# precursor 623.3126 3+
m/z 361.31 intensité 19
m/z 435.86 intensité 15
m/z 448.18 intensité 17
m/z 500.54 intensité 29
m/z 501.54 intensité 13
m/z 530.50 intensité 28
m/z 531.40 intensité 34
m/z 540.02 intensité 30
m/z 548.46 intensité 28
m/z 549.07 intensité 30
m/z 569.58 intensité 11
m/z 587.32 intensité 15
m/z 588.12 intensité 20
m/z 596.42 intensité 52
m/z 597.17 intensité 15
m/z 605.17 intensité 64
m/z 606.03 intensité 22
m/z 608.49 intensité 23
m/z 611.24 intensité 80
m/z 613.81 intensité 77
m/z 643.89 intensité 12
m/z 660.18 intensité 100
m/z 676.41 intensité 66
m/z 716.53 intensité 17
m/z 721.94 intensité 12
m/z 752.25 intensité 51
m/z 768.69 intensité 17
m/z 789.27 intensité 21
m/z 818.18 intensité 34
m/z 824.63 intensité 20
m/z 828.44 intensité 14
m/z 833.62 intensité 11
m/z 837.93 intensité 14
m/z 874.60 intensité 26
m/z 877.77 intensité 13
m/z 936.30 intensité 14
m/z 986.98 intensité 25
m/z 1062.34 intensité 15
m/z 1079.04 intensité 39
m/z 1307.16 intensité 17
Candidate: NSYAIPATNFIDLDSAR
Estimated probability: 99%
PTMs: none
Molecular formula: C82H126N22O28
Precursor error: +2.6 ppm
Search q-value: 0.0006
Species: Trichococcus patagoniensis
Measured neutral mass: 1866.916 Da
Stretches of unproven order: P6-T8, D12-L13, S15-R17
Fragment assignments: 435.86 [b4] | 448.18 [y4] | 531.40 [b10-H2O^2+] | 540.02 [b10^2+] | 549.07 [b5] | 596.42 [b11^2+] | 660.18 [y12^2+] | 676.41 [y6] | 716.53 [y13^2+] | 752.25 [y14^2+] | 768.69 [b14^2+] | 789.27 [y7] | 818.18 [b8] | 833.62 [y15^2+] | 877.77 [y16^2+] | 936.30 [y8]

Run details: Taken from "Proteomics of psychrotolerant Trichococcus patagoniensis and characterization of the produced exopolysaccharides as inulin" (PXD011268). Sample source (organism): Trichococcus patagoniensis. Protease used: trypsin. Fragmentation by CID; spectra measured on LTQ Orbitrap. Expect fragment mass errors of up to 0.5 m/z.